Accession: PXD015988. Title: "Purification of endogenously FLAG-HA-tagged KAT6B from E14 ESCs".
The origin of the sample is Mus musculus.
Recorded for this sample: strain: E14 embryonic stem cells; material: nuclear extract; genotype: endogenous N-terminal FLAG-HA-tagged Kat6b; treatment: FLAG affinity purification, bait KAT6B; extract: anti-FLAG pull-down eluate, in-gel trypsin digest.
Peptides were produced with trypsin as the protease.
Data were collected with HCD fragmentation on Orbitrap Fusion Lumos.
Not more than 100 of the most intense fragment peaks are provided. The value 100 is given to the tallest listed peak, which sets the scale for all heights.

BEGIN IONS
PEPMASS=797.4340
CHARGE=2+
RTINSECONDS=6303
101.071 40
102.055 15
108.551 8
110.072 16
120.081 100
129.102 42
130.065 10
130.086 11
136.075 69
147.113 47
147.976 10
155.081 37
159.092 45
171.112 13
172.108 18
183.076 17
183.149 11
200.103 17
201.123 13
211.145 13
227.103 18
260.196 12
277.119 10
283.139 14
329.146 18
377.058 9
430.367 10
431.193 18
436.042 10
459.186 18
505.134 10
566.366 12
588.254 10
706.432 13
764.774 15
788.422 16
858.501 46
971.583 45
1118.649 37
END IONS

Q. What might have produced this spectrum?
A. QAEFFLSQQAALLK
Conf.: 0.99

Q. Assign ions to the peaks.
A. {"147.113": "y(1)", "260.196": "y(2)", "858.501": "y(8)", "971.583": "y(9)", "1118.649": "y(10)", "200.103": "b(2)", "329.146": "b(3)", "129.102": "y(1)-H2O", "130.086": "y(1)-NH3", "183.076": "b(2)-NH3", "459.186": "b(4)-NH3", "101.071": "a(1)", "172.108": "a(2)", "788.422": "precursor-H2O^2", "201.123": "internal LS", "277.119": "internal EF", "102.055": "imm(E)", "120.081": "imm(F)"}

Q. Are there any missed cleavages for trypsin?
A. No missed sites.

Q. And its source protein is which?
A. Anaphase-promoting complex subunit 5 (Anapc5, Q8BTZ4), residues 196 to 209.

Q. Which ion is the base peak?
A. m/z 120.081 = imm(F); the immonium ion of phenylalanine.